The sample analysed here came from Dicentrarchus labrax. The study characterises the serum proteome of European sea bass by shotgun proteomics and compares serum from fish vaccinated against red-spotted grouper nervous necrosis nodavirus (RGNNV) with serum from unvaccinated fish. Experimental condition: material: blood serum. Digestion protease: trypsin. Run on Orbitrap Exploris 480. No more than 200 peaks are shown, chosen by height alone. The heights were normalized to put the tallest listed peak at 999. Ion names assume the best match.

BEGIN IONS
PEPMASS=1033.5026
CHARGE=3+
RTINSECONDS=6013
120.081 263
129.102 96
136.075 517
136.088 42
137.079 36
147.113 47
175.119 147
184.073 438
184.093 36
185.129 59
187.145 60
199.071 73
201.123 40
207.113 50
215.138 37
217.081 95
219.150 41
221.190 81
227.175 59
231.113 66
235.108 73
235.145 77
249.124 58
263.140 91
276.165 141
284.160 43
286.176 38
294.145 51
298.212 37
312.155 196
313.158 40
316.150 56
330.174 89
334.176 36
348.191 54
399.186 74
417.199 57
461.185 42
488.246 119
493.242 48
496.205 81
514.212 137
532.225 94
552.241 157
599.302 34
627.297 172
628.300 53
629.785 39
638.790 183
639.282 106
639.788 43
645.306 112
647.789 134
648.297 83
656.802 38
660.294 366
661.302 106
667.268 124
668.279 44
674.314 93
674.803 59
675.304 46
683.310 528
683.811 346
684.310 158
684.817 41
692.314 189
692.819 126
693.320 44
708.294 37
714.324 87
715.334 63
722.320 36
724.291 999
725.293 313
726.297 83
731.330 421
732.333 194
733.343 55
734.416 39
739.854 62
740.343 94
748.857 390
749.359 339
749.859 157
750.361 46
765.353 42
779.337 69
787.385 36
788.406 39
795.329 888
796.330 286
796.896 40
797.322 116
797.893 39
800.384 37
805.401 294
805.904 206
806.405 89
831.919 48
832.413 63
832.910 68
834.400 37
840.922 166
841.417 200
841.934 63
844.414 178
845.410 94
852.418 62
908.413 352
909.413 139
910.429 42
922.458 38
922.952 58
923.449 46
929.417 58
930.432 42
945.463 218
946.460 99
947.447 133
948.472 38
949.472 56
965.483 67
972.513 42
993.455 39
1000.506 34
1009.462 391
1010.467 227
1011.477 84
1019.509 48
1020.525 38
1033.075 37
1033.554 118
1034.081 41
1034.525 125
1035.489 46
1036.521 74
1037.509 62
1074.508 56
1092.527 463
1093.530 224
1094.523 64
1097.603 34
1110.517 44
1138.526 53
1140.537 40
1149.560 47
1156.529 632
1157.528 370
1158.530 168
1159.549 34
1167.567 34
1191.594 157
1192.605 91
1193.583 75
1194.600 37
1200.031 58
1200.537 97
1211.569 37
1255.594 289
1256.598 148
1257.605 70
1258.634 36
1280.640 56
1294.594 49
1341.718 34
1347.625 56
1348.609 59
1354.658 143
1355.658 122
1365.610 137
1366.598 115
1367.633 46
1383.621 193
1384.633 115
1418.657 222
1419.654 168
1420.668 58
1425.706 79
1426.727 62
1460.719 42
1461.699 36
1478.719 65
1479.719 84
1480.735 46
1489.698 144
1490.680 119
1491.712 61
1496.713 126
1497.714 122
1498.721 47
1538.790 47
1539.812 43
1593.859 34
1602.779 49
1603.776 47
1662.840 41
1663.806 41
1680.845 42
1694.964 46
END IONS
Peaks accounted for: 175.119 is y1 | 276.165 is y2 | 552.241 is y4 | 667.268 is y5 | 724.291 is y6 | 795.329 is y7 | 908.413 is y8 | 1009.462 is y9 | 1156.529 is y10 | 1255.594 is y11 | 1418.657 is y12 | 1489.698 is y13 | 1602.779 is y14 | 217.081 is b2 | 417.199 is b4 | 532.225 is b5 | 645.306 is b6 | 1383.621 is b13 | 1496.713 is b14 | 1680.845 is b16 | 488.246 is y4-CH4SO | 660.294 is y6-CH4SO | 731.330 is y7-CH4SO | 844.414 is y8-CH4SO | 945.463 is y9-CH4SO | 1092.527 is y10-CH4SO | 1138.526 is y10-H2O | 1191.594 is y11-CH4SO | 1354.658 is y12-CH4SO | 1425.706 is y13-CH4SO | 1538.790 is y14-CH4SO | 199.071 is b2-H2O | 312.155 is b3-H2O | 399.186 is b4-H2O | 514.212 is b5-H2O | 627.297 is b6-H2O | 714.324 is b7-H2O | 929.417 is b9-H2O | 1294.594 is b12-H2O | 1365.610 is b13-H2O | 1662.840 is b16-H2O | 1663.806 is b16-NH3 | 185.129 is internal AL | 187.145 is internal TL-CO | 201.123 is internal SI | 207.113 is internal AY-CO | 215.138 is internal TL | 227.175 is internal LL | 231.113 is internal FT-H2O | 235.108 is internal AY | 235.145 is internal YV-CO | 249.124 is internal FT | 263.140 is internal YV | 286.176 is internal TAL | 298.212 is internal ALL | 316.150 is internal ISD | 334.176 is internal AYV | 348.191 is internal LAY | 120.081 is F immonium | 136.075 is Y immonium | 137.079 is Y immonium 13C | 313.158 is b3-H2O 13C | 628.300 is b6-H2O 13C | 661.302 is y6-CH4SO 13C | 725.293 is y6 13C | 726.297 is y6 13C2 | 732.333 is y7-CH4SO 13C | 733.343 is y7-CH4SO 13C2 | 796.330 is y7 13C | 845.410 is y8-CH4SO 13C | 909.413 is y8 13C | 946.460 is y9-CH4SO 13C | 1010.467 is y9 13C | 1011.477 is y9 13C2 | 1093.530 is y10-CH4SO 13C | 1157.528 is y10 13C | 1158.530 is y10 13C2 | 1192.605 is y11-CH4SO 13C | 1256.598 is y11 13C | 1257.605 is y11 13C2 | 1355.658 is y12-CH4SO 13C | 1384.633 is b13 13C | 1419.654 is y12 13C | 1420.668 is y12 13C2 | 1497.714 is b14 13C | 1498.721 is b14 13C2 | 1603.776 is y14 13C
Potential peptides:
1. ESISDLSNTYTTALLAYVFTLAGDM(ox)ETR	99%
Mods: oxidation on M25
Chemical formula: C135H212N32O49S
Calculated monoisotopic mass: 3097.4802 Da
Explained intensity: 60%
Backbone bonds with an ion: 18 of 27
Precursor neutral mass: 3097.486 Da